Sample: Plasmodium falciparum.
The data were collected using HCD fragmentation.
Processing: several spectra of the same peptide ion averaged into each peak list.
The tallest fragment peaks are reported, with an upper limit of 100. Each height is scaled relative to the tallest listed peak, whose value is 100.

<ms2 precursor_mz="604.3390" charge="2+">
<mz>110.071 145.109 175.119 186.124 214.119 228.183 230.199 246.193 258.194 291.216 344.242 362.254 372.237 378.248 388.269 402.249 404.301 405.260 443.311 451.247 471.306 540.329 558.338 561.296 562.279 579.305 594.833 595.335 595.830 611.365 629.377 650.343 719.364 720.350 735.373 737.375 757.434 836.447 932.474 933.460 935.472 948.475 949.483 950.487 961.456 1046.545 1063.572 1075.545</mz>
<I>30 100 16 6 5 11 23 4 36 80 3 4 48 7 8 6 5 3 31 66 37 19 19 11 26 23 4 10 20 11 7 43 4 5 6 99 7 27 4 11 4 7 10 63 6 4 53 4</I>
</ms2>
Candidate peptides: {"[iTRAQ4plex]-INVSAQC[Carbamidomethyl]K[iTRAQ4plex]": 0.99}
Molecular formula: C45[13C]6H90N14[15N]2O15S; Order not shown by the fragments: none
Annotated peaks: intact tag at 145.11, int(NV-CO) at 186.12, int(NV) at 214.12, a1 at 230.20, b1 at 258.19, y1 at 291.22, a2 at 344.24, b2 at 372.24, a3 at 443.31, y2 at 451.25, b3 at 471.31, b4-H2O at 540.33, b4 at 558.34, y3-H2O at 561.30, y3-NH3 at 562.28, y3 at 579.31, precursor-H2O(2+) at 595.34, precursor-NH3(2+) at 595.83, b5-H2O at 611.37, b5 at 629.38, y4 at 650.34, y5-H2O at 719.36, y5-NH3 at 720.35, y5 at 737.38, b6 at 757.43, y6 at 836.45, y7-H2O at 932.47, y7-NH3 at 933.46, y7 at 950.49